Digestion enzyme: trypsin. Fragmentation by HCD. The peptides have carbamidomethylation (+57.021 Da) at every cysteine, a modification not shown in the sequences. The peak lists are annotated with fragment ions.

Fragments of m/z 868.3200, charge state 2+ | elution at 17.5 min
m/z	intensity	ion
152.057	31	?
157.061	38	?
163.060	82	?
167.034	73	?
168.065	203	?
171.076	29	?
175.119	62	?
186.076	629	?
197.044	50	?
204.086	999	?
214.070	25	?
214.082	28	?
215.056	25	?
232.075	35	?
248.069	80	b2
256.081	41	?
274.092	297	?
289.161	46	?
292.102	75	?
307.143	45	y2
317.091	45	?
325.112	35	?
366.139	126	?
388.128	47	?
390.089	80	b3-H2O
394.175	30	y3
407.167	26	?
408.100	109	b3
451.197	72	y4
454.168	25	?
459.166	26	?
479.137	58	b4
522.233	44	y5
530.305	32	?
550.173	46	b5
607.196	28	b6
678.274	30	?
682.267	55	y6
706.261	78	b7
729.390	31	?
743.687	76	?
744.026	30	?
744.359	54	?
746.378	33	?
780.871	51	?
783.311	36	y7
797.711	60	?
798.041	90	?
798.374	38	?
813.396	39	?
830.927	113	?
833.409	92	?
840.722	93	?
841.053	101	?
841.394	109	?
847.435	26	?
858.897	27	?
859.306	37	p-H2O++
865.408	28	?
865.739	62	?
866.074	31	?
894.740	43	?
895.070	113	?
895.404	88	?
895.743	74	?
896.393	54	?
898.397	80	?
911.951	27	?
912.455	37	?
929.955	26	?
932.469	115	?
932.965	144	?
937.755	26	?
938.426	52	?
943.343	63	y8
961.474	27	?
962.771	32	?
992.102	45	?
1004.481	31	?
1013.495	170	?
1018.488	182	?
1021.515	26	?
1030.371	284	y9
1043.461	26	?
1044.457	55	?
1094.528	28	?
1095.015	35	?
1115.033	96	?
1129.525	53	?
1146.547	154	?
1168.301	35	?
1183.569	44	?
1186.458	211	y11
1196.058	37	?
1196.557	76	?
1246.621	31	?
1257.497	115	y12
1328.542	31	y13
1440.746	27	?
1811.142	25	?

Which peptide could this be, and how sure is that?
CSCAAGVSCTCAGSCK
Reliability: 0.99

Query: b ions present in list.
b2, b3, b4, b5, b6 and b7.